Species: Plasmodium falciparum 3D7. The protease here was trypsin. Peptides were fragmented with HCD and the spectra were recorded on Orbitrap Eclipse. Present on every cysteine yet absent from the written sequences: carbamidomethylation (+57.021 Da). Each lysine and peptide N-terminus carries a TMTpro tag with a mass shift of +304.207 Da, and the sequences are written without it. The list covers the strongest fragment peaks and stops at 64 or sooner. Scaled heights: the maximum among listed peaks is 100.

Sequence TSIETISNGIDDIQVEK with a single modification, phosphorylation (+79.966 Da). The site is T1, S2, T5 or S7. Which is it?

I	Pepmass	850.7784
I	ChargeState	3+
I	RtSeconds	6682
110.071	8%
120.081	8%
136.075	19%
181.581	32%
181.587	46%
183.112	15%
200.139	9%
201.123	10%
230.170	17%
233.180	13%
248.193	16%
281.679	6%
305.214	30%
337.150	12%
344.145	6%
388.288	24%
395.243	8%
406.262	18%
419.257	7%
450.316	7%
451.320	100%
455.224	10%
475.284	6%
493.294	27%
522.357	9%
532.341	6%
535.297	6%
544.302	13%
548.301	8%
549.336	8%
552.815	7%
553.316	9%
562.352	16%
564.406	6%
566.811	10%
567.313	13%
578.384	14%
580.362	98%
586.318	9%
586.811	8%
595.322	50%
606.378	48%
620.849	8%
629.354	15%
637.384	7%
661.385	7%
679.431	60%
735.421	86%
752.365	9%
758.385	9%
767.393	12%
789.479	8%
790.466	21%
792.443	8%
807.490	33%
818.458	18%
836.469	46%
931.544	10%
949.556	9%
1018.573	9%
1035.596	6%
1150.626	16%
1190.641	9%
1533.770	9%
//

The site is S7, and the peptide is written TSIETIS(+79.97)NGIDDIQVEK. It is S7, and not T5, that fits b5+ at 836.469 and b6+ at 949.556. b3+ at 606.378, b4+ at 735.421 and b5+ at 836.469: consistent with S7, not with S2. For b3+ at 606.378, b4+ at 735.421 and b5+ at 836.469, S7 gives a match and placement on T1 gives none.

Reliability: 99%
Ions assigned: 451.32 = y1+, 580.36 = y2+, 735.42 = b4+, 679.43 = y3+, 606.38 = b3+, 836.47 = b5+, 807.49 = y4+, 305.21 = intact tag, 493.29 = b2+, 790.47 = y4-NH3+, 406.26 = b1+, 818.46 = b5-H2O+, 562.35 = y2-H2O+, 1150.63 = y7+, 183.11 = int(SI-H2O), 578.38 = a3+, 567.31 = y7-H2O++ M+1, 931.54 = b6-H2O+, 566.81 = y7-H2O++, 201.12 = int(SI), 1018.57 = b7-H3PO4+, 949.56 = b6+, 789.48 = y4-H2O+, 395.24 = y4-H2O++, 344.15 = int(IDD), 1035.60 = y6+, 281.68 = y2-H2O++, 475.28 = b2-H2O+